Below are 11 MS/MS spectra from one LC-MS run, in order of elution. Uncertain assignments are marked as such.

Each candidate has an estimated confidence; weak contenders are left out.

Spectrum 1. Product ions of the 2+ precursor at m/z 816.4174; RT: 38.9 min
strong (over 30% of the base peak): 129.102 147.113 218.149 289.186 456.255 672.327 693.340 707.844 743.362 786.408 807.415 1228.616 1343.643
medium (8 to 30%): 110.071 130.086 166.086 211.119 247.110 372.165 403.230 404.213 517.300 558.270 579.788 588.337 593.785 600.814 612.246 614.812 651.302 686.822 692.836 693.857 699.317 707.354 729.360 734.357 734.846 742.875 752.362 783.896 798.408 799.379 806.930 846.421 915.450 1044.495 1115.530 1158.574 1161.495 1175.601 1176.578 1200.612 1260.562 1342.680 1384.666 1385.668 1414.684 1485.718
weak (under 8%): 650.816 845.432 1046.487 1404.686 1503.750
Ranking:
- ARLDKSDEEAIN(deam)AAK	very strong
Share of listed intensity explained: 66% | Cleavages seen: 10 of 14
Annotated peaks: [(807.415, "p-H2O^2+"), (289.186, "y3"), (1343.643, "b12"), (147.113, "y1"), (456.255, "b4"), (218.149, "y2"), (129.102, "y1-H2O"), (786.408, "b7"), (743.362, "b14^2+"), (672.327, "b12^2+"), (707.844, "b13^2+"), (1228.616, "b11"), (404.213, "y4"), (1485.718, "b14"), (1176.578, "y11"), (1414.684, "b13"), (558.270, "b10^2+"), (1115.530, "b10"), (1044.495, "b9"), (579.788, "y11-H2O^2+"), (846.421, "y8"), (1158.574, "y11-H2O"), (614.812, "b11^2+"), (130.086, "y1-NH3"), (588.337, "y6"), (915.450, "b8"), (734.846, "b14-NH3^2+"), (734.357, "b14-H2O^2+"), (211.119, "b2-NH3"), (517.300, "y5"), (1404.686, "y13")]

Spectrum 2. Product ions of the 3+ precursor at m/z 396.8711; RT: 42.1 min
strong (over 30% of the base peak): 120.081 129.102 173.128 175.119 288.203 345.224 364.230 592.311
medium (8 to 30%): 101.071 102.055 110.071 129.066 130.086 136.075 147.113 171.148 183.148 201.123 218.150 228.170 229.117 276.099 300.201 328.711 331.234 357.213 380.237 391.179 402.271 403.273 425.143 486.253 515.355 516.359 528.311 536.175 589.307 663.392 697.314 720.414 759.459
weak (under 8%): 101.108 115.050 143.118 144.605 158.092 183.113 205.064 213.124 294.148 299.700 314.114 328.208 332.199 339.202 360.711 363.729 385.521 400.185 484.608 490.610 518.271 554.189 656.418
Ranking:
- KVEENN(-nh3)FGIR	weak
- KVEEN(-nh3)NFGIR	very weak
Same sequence; the site is what is uncertain.
Annotated peaks, assuming the first: [(345.224, "y3"), (288.203, "y2"), (175.119, "y1"), (120.081, "imm F"), (589.307, "y5"), (357.213, "b3"), (102.055, "imm E"), (697.314, "b6"), (228.170, "b2"), (486.253, "b4"), (158.092, "y1-NH3"), (339.202, "b3-H2O"), (101.108, "a1"), (144.605, "y2^2+")]

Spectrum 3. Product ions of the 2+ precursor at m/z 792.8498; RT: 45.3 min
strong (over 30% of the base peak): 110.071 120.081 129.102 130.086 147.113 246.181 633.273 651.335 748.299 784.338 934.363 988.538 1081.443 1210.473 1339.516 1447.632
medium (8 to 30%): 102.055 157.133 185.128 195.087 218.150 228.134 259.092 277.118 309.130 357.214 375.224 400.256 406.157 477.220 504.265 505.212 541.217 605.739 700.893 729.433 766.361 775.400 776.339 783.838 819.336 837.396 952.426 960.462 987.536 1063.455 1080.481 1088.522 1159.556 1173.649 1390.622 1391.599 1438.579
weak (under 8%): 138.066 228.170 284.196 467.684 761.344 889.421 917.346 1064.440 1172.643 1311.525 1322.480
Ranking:
- HGD(-h2o)NVQDADFEEVK	strong
Share of listed intensity explained: 76% | Cleavages seen: 11 of 13
Annotated peaks: [(110.071, "imm H"), (147.113, "y1"), (934.363, "b9"), (1339.516, "b12"), (246.181, "y2"), (129.102, "y1-H2O"), (784.338, "p-NH3^2+"), (748.299, "b7"), (1210.473, "b11"), (651.335, "y5"), (1447.632, "y13"), (120.081, "imm F"), (130.086, "y1-NH3"), (633.273, "b6"), (837.396, "y7"), (195.087, "b2"), (102.055, "imm E"), (783.838, "p-H2O^2+"), (1438.579, "b13"), (505.212, "b5"), (477.220, "a5"), (819.336, "b8"), (952.426, "y8"), (375.224, "y3"), (1080.481, "y9"), (357.214, "y3-H2O"), (504.265, "y4"), (228.134, "internal-VQ"), (406.157, "internal-FEE"), (766.361, "y6"), (277.118, "internal-FE"), (259.092, "internal-EE"), (1063.455, "y9-NH3"), (605.739, "b11^2+"), (541.217, "b10^2+"), (1322.480, "b12-NH3"), (467.684, "b9^2+"), (1311.525, "a12"), (228.170, "y2-H2O")]

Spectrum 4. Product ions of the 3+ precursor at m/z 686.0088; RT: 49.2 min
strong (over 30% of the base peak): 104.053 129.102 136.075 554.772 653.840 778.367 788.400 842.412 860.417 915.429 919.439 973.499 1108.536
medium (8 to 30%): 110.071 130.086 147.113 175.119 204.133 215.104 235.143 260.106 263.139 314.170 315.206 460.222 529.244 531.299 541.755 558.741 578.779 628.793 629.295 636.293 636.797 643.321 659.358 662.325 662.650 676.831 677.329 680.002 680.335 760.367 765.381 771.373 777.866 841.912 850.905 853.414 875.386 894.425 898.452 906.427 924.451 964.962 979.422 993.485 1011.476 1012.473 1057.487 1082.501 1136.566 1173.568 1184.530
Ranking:
- AGMLKTEEIYMEQNNKR selected as M+1	very strong
Share of listed intensity explained: 42% | Cleavages seen: 10 of 16
Annotated peaks: [(136.075, "imm Y"), (104.053, "imm M"), (788.400, "y6"), (919.439, "y7"), (973.499, "b9"), (842.412, "b8-H2O"), (860.417, "b8"), (778.367, "y12^2+ isotope"), (1082.501, "y8"), (659.358, "y5"), (841.912, "y13^2+"), (777.866, "y12^2+"), (260.106, "b3"), (175.119, "y1"), (680.335, "p-NH3^3+ isotope"), (541.755, "y8^2+"), (1136.566, "b10"), (531.299, "y4"), (460.222, "y7^2+"), (898.452, "y14^2+"), (680.002, "p-NH3^3+"), (771.373, "y6-NH3")]

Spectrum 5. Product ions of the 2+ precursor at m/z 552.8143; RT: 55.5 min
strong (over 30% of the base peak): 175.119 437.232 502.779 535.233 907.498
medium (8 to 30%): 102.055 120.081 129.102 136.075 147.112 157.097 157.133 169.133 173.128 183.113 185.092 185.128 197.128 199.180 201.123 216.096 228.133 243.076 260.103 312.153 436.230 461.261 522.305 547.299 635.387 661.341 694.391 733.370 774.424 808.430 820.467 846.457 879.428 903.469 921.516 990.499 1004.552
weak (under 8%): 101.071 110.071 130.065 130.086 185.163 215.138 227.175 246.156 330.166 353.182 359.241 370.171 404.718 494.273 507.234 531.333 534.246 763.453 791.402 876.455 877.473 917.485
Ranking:
- VPSGQLYLAR selected as M+1	very strong
Share of listed intensity explained: 36% | Cleavages seen: 9 of 9
Annotated peaks: [(502.779, "y9^2+"), (907.498, "y8"), (175.119, "y1"), (820.467, "y7"), (1004.552, "y9"), (169.133, "a2"), (635.387, "y5"), (197.128, "b2"), (522.305, "y4"), (136.075, "imm Y"), (101.071, "imm Q"), (763.453, "y6"), (370.171, "internal-PSGQ"), (359.241, "y3"), (246.156, "y2")]

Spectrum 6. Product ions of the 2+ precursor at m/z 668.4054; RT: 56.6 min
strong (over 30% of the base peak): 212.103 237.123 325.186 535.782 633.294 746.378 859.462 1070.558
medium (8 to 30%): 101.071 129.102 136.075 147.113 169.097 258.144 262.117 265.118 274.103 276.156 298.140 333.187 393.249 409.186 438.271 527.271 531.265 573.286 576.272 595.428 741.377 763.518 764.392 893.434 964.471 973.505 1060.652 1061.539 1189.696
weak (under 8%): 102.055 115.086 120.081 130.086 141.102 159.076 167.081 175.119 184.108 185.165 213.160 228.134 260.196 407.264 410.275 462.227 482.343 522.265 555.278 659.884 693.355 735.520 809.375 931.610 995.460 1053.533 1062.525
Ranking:
- RVLILPAPAEEK	strong
Share of listed intensity explained: 16% | Cleavages seen: 6 of 11 | Specificity: one end was not made by the enzyme
Annotated peaks: [(763.518, "b7"), (147.113, "y1"), (1060.652, "b10"), (129.102, "y1-H2O"), (573.286, "y5"), (595.428, "b5"), (1189.696, "b11"), (276.156, "y2"), (741.377, "y7"), (258.144, "y2-H2O"), (130.086, "y1-NH3"), (931.610, "b9"), (735.520, "a7"), (659.884, "p-NH3^2+"), (555.278, "y5-H2O"), (482.343, "b4"), (102.055, "imm E")]

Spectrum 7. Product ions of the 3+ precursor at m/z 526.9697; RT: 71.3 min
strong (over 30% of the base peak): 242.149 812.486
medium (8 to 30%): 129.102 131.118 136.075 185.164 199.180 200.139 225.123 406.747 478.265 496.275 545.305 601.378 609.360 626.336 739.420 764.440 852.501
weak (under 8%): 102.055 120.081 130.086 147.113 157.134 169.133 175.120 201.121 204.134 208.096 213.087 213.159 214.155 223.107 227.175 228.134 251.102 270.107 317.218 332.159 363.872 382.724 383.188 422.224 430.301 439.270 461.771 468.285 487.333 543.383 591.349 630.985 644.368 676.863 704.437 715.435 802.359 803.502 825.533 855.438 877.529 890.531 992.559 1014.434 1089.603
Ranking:
- ILADGGSIIIGSHLGR	moderate
Annotated peaks: [(199.180, "a2"), (739.420, "y7"), (626.336, "y6"), (852.501, "y8"), (227.175, "b2"), (175.120, "y1"), (676.863, "y14^2+")]

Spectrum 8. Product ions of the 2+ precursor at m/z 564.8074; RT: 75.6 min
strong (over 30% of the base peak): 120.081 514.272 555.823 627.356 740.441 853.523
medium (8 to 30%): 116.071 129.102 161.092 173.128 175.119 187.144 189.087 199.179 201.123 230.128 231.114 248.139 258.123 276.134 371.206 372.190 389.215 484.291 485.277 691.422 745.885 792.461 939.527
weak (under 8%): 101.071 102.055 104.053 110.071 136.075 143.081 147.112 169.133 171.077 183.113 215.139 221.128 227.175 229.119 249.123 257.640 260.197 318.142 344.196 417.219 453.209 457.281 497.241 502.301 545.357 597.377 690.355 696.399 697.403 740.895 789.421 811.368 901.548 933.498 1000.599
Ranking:
- STFTFNAVLK selected as M+1	strong
Share of listed intensity explained: 15% | Cleavages seen: 4 of 9
Annotated peaks: [(120.081, "imm F"), (792.461, "y7"), (129.102, "y1-H2O"), (939.527, "y8"), (161.092, "a2"), (189.087, "b2"), (147.112, "y1"), (318.142, "b3-H2O"), (260.197, "y2"), (171.077, "b2-H2O")]

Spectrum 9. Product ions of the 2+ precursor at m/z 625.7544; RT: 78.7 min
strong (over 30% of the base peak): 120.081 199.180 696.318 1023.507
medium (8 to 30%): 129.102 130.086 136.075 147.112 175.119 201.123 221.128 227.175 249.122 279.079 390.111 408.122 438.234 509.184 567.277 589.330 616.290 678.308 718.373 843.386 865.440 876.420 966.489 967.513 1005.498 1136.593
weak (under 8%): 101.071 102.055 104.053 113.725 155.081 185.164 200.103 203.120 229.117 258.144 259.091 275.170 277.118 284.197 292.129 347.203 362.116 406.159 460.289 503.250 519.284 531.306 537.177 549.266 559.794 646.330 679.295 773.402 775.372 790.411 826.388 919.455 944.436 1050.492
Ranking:
- C(pyrocam)YTFEEYQK	moderate
Annotated peaks: [(120.081, "imm F"), (696.318, "y5"), (843.386, "y6"), (136.075, "imm Y"), (279.079, "a2"), (147.112, "y1"), (408.122, "b3"), (129.102, "y1-H2O"), (567.277, "y4"), (438.234, "y3"), (678.308, "y5-H2O"), (130.086, "y1-NH3"), (390.111, "b3-H2O"), (944.436, "y7"), (258.144, "y2-NH3"), (275.170, "y2"), (537.177, "b4-H2O"), (101.071, "imm Q"), (102.055, "imm E"), (679.295, "y5-NH3"), (406.159, "internal-FEE"), (549.266, "y4-H2O")]

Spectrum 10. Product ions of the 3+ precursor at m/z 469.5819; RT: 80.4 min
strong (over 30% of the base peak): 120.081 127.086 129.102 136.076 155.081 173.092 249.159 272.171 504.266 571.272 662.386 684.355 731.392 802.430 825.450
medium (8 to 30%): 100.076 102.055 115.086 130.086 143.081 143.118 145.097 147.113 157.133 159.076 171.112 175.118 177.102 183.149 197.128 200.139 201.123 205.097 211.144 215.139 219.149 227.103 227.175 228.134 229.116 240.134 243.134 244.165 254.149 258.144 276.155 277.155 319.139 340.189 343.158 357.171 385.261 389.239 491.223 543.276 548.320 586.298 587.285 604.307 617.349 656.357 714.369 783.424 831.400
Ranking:
- ATGFNIANIDLEK selected as M+1	very strong
Share of listed intensity explained: 41% | Cleavages seen: 9 of 12
Annotated peaks: [(155.081, "b2-H2O"), (731.392, "y6"), (120.081, "imm F"), (129.102, "y1-H2O"), (802.430, "y7"), (504.266, "y4"), (173.092, "b2"), (491.223, "b5"), (147.113, "y1"), (145.097, "a2"), (604.307, "b6"), (617.349, "y5"), (389.239, "y3"), (586.298, "b6-H2O"), (587.285, "b6-NH3"), (343.158, "internal-NID"), (319.139, "internal-GFN"), (102.055, "imm E"), (714.369, "y6-NH3"), (276.155, "y2"), (130.086, "y1-NH3"), (258.144, "y2-H2O")]

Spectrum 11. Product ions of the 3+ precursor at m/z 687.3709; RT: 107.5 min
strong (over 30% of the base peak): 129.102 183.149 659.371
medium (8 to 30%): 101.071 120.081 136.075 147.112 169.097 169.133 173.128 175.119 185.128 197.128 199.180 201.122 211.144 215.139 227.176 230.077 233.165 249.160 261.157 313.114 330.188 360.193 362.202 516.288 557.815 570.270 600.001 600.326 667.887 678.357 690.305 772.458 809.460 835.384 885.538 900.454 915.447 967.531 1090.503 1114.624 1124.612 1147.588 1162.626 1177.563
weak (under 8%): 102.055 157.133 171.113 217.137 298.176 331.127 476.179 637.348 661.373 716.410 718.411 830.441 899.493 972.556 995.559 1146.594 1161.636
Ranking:
- DNTYITPLST(-h2o)SILPSITNK	very weak
- DNTYIT(-h2o)PLSTSILPSITNK	very weak
- DNTYITPLS(-h2o)TSILPSITNK	very weak
- DNTYITPLSTS(-h2o)ILPSITNK	very weak
Same sequence; the site is what is uncertain.
Annotated peaks, assuming the first: [(659.371, "y6"), (129.102, "y1-H2O"), (772.458, "y7"), (136.075, "imm Y"), (667.887, "y13-H2O^2+"), (147.112, "y1"), (230.077, "b2"), (1124.612, "y11-H2O"), (690.305, "b6-H2O"), (362.202, "y3"), (885.538, "y8"), (900.454, "b8-H2O"), (313.114, "b3-H2O"), (261.157, "y2"), (330.188, "y6^2+"), (476.179, "b4-H2O"), (718.411, "y14-H2O^2+"), (972.556, "y9"), (298.176, "internal-PLS"), (331.127, "b3")]

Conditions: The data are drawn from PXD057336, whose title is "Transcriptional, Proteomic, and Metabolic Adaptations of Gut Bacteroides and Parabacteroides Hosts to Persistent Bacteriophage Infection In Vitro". The peptides come from proteins digested with trypsin. Fragmentation by HCD; spectra measured on Orbitrap Exploris 480.